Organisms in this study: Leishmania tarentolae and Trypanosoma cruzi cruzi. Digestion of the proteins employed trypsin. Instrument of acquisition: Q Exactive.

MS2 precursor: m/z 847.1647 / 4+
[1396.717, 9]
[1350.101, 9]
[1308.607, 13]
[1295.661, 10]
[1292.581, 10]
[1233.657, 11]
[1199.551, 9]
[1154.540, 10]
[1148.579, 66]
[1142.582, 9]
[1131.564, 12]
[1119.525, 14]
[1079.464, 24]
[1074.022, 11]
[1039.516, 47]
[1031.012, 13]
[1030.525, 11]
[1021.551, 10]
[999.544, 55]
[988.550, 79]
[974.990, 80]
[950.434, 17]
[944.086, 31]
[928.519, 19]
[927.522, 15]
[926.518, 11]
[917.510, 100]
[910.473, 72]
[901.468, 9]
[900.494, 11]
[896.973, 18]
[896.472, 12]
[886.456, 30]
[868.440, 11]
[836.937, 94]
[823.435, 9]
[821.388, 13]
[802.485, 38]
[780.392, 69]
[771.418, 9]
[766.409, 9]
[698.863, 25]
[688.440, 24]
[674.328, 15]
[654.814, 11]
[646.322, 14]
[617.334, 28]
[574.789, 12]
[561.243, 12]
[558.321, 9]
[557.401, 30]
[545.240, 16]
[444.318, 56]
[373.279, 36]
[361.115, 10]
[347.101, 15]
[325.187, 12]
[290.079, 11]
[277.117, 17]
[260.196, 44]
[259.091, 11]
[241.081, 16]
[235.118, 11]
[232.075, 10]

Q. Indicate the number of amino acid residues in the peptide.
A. 28 residues in total.

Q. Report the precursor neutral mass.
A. From (m/z − 1.00728) × 4 we get 3384.630 Da.

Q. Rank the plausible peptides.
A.
#1 LTQSKNVDIPHYYLFEEC(cam)C(cam)ADNMLALIK | confident

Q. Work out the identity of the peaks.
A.
917.51	y8
836.94	b14(2+)
974.99	b16(2+)
988.55	y9
910.47	b15(2+)
780.39	b13(2+)
1148.58	y10
444.32	y4
999.54	b9
1039.52	b17(2+)
260.20	y2
802.49	y7
373.28	y3
886.46	b8
557.40	y5
617.33	b11(2+)
698.86	b12(2+)
688.44	y6
277.12	int(FE)
241.08	int(EE-H2O)
674.33	int(PHYYL)
347.10	int(C(cam)AD)
1119.53	b18(2+)
1308.61	y11
1031.01	b17-NH3(2+)
574.79	y10(2+)
561.24	int(PHYY)
1131.56	y10-NH3
325.19	b3-H2O
654.81	y11(2+)
259.09	int(EE)
900.49	y8-NH3
290.08	int(EC(cam))
868.44	b8-H2O
1233.66	b11
235.12	int(PH)
1292.58	b21(2+)
361.12	int(DNM)
232.08	int(C(cam)A)
901.47	b15-H2O(2+)
1199.55	b19(2+)
1396.72	b12
558.32	b5